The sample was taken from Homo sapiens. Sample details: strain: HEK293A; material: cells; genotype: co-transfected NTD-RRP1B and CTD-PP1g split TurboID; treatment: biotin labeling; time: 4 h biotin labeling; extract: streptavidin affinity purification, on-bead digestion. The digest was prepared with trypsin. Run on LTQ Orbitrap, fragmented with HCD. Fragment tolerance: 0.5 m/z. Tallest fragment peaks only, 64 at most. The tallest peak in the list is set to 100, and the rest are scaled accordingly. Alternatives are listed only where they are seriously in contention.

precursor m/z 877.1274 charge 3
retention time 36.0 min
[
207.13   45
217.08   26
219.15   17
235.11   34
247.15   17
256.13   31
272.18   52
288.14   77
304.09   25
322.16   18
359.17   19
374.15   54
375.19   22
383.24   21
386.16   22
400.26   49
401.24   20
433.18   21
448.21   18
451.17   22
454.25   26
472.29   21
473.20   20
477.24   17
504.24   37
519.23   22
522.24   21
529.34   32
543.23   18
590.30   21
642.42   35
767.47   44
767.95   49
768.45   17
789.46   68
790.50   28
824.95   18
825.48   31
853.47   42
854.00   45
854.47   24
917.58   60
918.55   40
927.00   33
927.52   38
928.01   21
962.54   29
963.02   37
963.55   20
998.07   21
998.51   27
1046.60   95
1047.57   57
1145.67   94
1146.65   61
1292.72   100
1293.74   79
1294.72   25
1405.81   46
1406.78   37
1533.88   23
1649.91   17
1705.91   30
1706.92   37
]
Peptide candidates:
1. AYSEALAAFGN(+0.98)GALFVEKFIEKPR 95%
PTMs: deamidation on N11; Molecular formula: C123H185N29O35; Bonds covered: 20 of 23; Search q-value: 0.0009; Species: Homo sapiens; Measured neutral mass: 2628.360 Da
Peak labels: 207.13 is a2, 217.08 is b2-H2O, 235.11 is b2, 272.18 is y2, 304.09 is b3-H2O, 322.16 is b3, 383.24 is y3-NH3, 400.26 is y3, 433.18 is b4-H2O, 451.17 is b4, 504.24 is b5-H2O, 522.24 is b5, 529.34 is y4, 642.42 is y5, 767.47 is y13++, 789.46 is y6, 790.50 is y6 13C, 824.95 is y14++, 853.47 is y15++, 917.58 is y7, 918.55 is y7 13C, 927.00 is y16++, 963.02 is y17++, 998.51 is y18++, 1046.60 is y8, 1047.57 is y8 13C, 1145.67 is y9, 1146.65 is y9 13C, 1292.72 is y10, 1293.74 is y10 13C, 1405.81 is y11, 1406.78 is y11 13C, 1533.88 is y13, 1705.91 is y15, 1706.92 is y15 13C